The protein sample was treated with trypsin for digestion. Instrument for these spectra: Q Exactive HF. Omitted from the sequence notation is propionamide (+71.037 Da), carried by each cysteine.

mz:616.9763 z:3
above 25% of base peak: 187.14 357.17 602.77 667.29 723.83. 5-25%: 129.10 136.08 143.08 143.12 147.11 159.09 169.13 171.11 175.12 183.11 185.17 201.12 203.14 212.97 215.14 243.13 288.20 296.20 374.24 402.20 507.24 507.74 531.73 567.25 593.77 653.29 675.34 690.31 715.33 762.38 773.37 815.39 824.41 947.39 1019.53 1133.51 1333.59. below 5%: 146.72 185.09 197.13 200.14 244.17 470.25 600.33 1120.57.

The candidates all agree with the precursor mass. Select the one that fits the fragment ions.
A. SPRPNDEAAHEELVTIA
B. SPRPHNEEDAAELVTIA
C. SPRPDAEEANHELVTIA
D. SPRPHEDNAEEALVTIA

Chosen: B (SPRPHNEEDAAELVTIA). Matched ions (b and y): 7 for A, 10 for B, 7 for C and 8 for D.

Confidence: confident, 99%
Annotated peaks: 667.29 b12++ | 723.83 b13++ | 602.77 b11++ | 187.14 int. TI-CO | 215.14 int. TI | 567.25 b10++ | 183.11 int. VT-H2O | 773.37 b14++ | 203.14 y2+ | 531.73 b9++ | 1333.59 b12+ | 243.13 int. EL | 143.08 int. AA | 815.39 b15-NH3++ | 1133.51 b10+ | 715.33 b13-NH3++ | 201.12 int. VT | 593.77 b11-H2O++ | 824.41 y15-NH3++ | 197.13 int. TI-H2O | 185.09 b2+